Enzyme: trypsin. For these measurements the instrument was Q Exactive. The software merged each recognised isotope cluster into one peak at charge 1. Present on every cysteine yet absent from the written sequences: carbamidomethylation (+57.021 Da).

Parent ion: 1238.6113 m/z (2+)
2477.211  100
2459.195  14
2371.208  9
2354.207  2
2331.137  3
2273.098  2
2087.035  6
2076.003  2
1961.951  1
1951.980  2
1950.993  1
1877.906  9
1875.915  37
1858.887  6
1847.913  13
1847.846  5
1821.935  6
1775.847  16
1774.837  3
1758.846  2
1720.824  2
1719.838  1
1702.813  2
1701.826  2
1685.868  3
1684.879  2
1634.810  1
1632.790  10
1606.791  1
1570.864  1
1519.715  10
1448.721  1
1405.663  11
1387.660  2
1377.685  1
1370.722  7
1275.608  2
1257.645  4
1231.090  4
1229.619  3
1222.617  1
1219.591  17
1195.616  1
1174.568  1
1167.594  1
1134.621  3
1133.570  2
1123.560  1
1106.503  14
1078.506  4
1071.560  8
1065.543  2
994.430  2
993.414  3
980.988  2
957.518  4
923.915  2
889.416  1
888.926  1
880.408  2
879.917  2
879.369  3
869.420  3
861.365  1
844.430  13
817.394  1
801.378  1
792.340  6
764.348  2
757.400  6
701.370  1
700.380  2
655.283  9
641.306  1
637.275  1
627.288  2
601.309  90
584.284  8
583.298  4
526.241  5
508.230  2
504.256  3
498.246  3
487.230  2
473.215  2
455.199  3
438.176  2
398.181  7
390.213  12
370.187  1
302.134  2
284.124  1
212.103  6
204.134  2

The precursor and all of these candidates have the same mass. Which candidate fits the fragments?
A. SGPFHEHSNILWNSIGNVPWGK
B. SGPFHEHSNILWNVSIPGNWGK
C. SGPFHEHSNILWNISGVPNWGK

Candidate C: SGPFHEHSNILWNISGVPNWGK. Series b and y, matched ions: 24 for A, 21 for B and 28 for C.

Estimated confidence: 99%
Interpreted peaks: 204.134 y2 | 390.213 y3 | 504.256 y4 | 601.309 y5 | 700.380 y6 | 757.400 y7 | 844.430 y8 | 957.518 y9 | 1071.560 y10 | 1257.645 y11 | 1370.722 y12 | 1684.879 y15 | 1821.935 y16 | 1950.993 y17 | 526.241 b5 | 655.283 b6 | 792.340 b7 | 879.369 b8 | 993.414 b9 | 1106.503 b10 | 1219.591 b11 | 1405.663 b12 | 1519.715 b13 | 1632.790 b14 | 1719.838 b15 | 888.926 b16(2+) | 1875.915 b17 | 2273.098 b20 | 487.230 y4-17 | 584.284 y5-17 | 508.230 b5-18 | 637.275 b6-18 | 861.365 b8-18 | 1387.660 b12-18 | 1701.826 b15-18 | 1702.813 b15-17 | 1758.846 b16-18 | 879.917 b16-18(2+) | 880.408 b16-17(2+) | 1858.887 b17-17 | 498.246 a5 | 627.288 a6 | 764.348 a7 | 1078.506 a10 | 1847.913 a17 | 1229.619 parent-18(2+) | 212.103 int PN | 398.181 int PNW | 1685.868 y15+i | 1951.980 y17+i